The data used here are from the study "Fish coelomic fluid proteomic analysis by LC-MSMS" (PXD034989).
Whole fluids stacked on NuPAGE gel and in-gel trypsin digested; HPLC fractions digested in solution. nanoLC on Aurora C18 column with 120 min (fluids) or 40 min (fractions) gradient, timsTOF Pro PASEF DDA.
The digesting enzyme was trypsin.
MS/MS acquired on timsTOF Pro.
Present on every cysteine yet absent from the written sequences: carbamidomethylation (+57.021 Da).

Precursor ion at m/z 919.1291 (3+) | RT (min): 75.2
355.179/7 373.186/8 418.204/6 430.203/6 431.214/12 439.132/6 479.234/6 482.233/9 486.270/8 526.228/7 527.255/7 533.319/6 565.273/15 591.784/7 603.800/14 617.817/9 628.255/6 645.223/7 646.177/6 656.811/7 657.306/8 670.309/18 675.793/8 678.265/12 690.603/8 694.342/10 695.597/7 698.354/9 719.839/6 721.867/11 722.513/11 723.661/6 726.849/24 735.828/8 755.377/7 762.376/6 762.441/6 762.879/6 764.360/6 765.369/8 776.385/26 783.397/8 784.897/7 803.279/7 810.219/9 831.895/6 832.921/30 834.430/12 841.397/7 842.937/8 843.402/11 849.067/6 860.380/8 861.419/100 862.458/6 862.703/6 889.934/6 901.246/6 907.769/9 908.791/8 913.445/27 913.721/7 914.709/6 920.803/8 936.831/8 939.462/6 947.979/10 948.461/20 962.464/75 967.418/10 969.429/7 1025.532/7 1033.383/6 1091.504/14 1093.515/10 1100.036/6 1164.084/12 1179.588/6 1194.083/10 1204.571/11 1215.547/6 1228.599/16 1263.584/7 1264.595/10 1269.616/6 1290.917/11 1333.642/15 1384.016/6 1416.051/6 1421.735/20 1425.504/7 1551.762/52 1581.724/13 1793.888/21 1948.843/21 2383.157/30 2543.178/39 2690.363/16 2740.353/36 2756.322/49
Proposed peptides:
  IVCGPSESHLVMLQLETPAQFNER, probability 90%
PTMs: only the fixed ones; Explained intensity: 43%; Backbone bonds with an ion: 13 of 23; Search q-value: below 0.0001; Neutral mass: 2754.365 Da
Assigned peaks: 861.419 is y7, 962.464 is y8, 1551.762 is b14, 2543.178 is y22, 832.921 is b15^2+, 2383.157 is y21, 913.445 is parent-NH3^3+, 776.385 is b14^2+, 1793.888 is b16, 565.273 is y4, 1091.504 is y9, 431.214 is y7^2+, 1204.571 is y10, 843.402 is y7-H2O, 947.979 is b17^2+, 967.418 is b9, 486.270 is int. MLQL, 373.186 is b3, 355.179 is b3-H2O, 527.255 is b5, 1263.584 is y22-NH3^2+, 1179.588 is b11, 418.204 is y3, 764.360 is y6, 939.462 is b17-NH3^2+, 430.203 is b4